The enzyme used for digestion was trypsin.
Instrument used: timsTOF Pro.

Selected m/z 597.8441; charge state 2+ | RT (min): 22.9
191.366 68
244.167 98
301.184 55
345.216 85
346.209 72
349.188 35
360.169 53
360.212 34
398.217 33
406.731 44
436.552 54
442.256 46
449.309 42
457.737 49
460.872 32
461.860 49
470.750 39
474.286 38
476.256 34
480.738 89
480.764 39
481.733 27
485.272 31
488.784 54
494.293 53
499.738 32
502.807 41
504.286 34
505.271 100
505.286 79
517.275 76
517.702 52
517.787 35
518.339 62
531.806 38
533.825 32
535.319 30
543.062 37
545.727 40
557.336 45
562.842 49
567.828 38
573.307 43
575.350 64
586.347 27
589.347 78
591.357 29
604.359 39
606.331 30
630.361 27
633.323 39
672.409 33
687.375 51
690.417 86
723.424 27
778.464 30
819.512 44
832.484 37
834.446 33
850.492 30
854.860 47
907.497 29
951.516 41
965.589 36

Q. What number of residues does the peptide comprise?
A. A total of 11 residues.

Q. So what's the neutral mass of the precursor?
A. Computed: 1193.674 Da. Method: (m/z − 1.00728) × 2.

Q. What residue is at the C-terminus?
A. That is lysine (K).

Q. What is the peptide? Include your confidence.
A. {"AGTFKVVFTPK": "near certain, 98%"}

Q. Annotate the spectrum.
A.
244.17 y2
345.22 y3
474.29 y8-H2O^2
505.27 b5
533.83 y9^2
586.35 b6-H2O
589.35 prec-NH3^2
591.36 y5
604.36 b6
672.41 y6-H2O
690.42 y6
832.48 b8-H2O
850.49 b8
951.52 b9
965.59 y8

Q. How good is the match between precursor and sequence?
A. Theoretical m/z 597.8477; mass error -6.0 ppm.

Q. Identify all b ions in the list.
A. b5, b6, b8 and b9.

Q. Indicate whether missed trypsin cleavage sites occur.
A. Number missed: 1, directly after K5.